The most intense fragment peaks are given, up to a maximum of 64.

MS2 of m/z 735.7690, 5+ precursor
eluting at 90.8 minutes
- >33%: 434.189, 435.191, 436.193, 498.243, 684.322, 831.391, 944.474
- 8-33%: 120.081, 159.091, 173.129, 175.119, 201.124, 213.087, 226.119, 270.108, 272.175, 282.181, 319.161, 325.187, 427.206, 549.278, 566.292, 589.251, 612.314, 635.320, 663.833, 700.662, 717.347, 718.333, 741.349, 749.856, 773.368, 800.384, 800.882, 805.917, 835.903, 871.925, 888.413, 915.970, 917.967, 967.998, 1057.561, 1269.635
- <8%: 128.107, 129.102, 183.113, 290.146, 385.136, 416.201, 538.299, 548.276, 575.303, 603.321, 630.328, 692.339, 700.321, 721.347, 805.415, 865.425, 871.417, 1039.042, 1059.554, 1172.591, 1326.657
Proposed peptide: VTVEHPDK(cam)LEEKFPQVAATGDGPDIIFWAHDR (30%); VTVEHPDKLEEK(cam)FPQVAATGDGPDIIFWAHDR (15%); VTVEHPD(cam)KLEEKFPQVAATGDGPDIIFWAHDR (10%); VTVEHPDKLE(cam)EKFPQVAATGDGPDIIFWAHDR (10%); something unlisted (35%)
Matched peaks for the leading candidate: y6 at 831.391, y7 at 944.474, y5 at 684.322, y4 at 498.243, y11++ at 663.833, y13++ at 749.856, int. PQ at 226.119, b2 at 201.124, y3 at 427.206, y14++ isotope at 800.882, y1 at 175.119, a2 at 173.129, b15++ at 917.967, int. DGP at 270.108, b5 at 566.292, int. PD at 213.087, y10 at 1269.635, b13++ isotope at 805.917, y14++ at 800.384, immonium F at 120.081, int. PQV at 325.187, y15++ at 835.903, immonium W at 159.091, y13-NH3++ at 741.349, y10++ at 635.320, b15+++ at 612.314, y16++ isotope at 871.925, b3-H2O at 282.181, y8 at 1057.561, a5 at 538.299, y11 at 1326.657, y2 at 290.146, b5-H2O at 548.276, b13++ at 805.415, y9 at 1172.591, y16++ at 871.417, y12++ at 721.347, y6++ at 416.201, b2-H2O at 183.113, b10++ at 603.321, int. DGPD at 385.136, b9-NH3 at 1059.554

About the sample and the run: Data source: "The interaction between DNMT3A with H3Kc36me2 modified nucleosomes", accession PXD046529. This one is from Homo sapiens. The sample: material: recombinant DNMT3A1 (1-427) in complex with H3Kc36me2 nucleosomes; treatment: EDC/sulfo-NHS cross-linking; extract: gel bands above DNMT3A1 1-427, tryptic digest. The digesting enzyme was trypsin. Source instrument: Orbitrap Fusion Lumos.